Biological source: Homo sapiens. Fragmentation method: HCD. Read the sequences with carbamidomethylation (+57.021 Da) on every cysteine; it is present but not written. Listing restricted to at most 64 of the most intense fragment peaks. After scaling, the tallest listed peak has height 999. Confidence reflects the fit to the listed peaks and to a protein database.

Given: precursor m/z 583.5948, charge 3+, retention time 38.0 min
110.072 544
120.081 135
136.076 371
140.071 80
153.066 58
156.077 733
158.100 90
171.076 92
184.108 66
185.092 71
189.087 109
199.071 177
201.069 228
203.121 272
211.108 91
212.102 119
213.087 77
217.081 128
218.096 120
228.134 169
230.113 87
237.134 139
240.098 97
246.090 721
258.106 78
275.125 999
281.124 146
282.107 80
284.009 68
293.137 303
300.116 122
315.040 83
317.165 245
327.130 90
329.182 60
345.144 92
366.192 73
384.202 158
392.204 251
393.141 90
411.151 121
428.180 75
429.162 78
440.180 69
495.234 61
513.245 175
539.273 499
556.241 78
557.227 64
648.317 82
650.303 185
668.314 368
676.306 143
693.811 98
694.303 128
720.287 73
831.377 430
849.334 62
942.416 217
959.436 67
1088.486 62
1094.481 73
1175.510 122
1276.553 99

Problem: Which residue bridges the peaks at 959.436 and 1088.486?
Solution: A residue mass of 129.043, that of glutamate (E), matches the observed gap of 129.050.

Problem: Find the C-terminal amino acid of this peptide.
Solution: Histidine (H).

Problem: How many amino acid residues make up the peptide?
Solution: Its length is 15 residues.

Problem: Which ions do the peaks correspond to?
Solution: {"156.077": "y1 +H", "293.137": "y2 +H", "392.204": "y3 +V", "539.273": "y4 +F", "668.314": "y5 +E", "831.377": "y6 +Y", "959.436": "y7 +Q", "1088.486": "y8 +E", "1175.510": "y9 +S", "1276.553": "y10 +T", "246.090": "b3 +GGM", "275.125": "y2-H2O", "650.303": "y5-H2O", "942.416": "y7-NH3", "693.811": "y11-H2O(2+)", "694.303": "y11-NH3(2+)", "218.096": "a3", "171.076": "int. TS-H2O", "189.087": "int. TS", "199.071": "int. SE-H2O", "212.102": "int. QT-H2O", "217.081": "int. SE", "228.134": "int. VQ", "230.113": "int. QT", "237.134": "int. VH", "240.098": "int. EQ-H2O", "258.106": "int. EQ", "329.182": "int. VQT", "384.202": "int. FVH", "440.180": "int. YEF", "513.245": "int. EFVH", "110.072": "Imm-H", "120.081": "Imm-F", "136.076": "Imm-Y"}

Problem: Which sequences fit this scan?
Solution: GGMVQTSEQYEFVHH (99%)

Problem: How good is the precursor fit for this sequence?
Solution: By calculation the m/z is 583.5947, which means an error of +0.1 ppm.

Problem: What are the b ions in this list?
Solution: b3.

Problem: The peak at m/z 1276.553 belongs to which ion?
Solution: At m/z 1276.553: y10, corresponding to the last 10 residues (TSEQYEFVHH), charge 1+.